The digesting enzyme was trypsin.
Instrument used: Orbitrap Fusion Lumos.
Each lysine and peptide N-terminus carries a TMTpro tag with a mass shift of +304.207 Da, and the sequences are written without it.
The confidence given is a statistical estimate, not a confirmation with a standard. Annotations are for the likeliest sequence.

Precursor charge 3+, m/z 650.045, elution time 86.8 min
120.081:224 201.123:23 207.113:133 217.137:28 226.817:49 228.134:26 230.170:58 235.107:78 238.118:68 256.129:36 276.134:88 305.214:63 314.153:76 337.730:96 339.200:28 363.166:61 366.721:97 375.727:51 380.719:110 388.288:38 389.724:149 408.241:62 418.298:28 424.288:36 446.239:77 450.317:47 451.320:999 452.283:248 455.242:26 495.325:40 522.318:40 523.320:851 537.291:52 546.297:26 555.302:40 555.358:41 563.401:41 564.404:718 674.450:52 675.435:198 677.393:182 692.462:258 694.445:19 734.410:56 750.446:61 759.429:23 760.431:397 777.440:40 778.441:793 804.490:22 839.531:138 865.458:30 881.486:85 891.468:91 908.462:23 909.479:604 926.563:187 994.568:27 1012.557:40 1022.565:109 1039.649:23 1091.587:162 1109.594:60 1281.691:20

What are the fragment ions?
451.320 y1
564.404 y2
692.462 y3
839.531 y4
926.563 y5
1039.649 y6
452.283 b1
523.320 b2
677.393 b4
778.441 b5
909.479 b6
1022.565 b7
1109.594 b8
674.450 y3-H2O
675.435 y3-NH3
760.431 b5-H2O
891.468 b6-H2O
1091.587 b8-H2O
424.288 a1
495.325 a2
750.446 a5
881.486 a6
994.568 a7
201.123 internal IS
207.113 internal SF-CO
235.107 internal SF
238.118 internal PGT-H2O
256.129 internal PGT
276.134 internal FQ
363.166 internal SFQ
120.081 imm(F)
305.214 intact tag

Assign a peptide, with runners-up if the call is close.
FAPGTMISFQLK [confident, 99%]

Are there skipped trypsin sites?
No.